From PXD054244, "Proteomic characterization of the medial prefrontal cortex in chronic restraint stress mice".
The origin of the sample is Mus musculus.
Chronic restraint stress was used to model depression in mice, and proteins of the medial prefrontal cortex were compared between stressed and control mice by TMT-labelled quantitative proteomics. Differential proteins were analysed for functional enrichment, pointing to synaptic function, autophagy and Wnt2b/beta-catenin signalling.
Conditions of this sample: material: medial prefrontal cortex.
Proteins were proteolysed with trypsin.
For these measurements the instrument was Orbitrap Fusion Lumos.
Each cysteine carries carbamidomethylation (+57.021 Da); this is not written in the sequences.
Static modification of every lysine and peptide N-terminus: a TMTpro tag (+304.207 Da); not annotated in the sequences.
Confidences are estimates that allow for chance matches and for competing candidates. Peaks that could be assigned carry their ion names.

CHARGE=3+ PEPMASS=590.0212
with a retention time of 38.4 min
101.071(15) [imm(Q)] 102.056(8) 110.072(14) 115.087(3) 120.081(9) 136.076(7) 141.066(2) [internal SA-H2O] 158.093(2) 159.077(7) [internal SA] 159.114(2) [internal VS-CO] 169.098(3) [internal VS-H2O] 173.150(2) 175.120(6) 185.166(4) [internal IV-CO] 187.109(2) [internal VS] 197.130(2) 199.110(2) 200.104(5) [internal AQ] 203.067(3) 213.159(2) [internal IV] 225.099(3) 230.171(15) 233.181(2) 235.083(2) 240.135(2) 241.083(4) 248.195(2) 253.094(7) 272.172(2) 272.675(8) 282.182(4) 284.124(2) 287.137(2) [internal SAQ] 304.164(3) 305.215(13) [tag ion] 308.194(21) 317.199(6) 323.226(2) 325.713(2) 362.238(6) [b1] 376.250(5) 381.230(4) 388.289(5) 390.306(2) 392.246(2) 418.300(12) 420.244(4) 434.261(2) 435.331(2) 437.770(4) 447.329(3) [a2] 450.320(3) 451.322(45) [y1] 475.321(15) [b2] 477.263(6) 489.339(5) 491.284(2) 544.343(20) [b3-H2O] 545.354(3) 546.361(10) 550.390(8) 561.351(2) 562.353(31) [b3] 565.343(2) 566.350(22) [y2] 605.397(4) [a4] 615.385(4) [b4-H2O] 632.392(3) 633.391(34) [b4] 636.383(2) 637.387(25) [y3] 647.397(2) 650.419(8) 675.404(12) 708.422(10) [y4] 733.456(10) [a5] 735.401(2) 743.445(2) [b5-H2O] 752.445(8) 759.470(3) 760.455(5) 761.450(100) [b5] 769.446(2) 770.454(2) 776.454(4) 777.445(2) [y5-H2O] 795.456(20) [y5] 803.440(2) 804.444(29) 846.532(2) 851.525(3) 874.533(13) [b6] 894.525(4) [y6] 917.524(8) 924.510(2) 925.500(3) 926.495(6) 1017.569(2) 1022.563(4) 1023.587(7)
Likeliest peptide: GISAQIVSAADK
Confidence in the match: very strong
Modified residues: only the fixed ones
Elemental formula: C65[13C]14H136N16[15N]4O24
Matched intensity: 55%
Protein's organism: Mus musculus
Observed mass: 1767.042 Da
Order taken from the database: none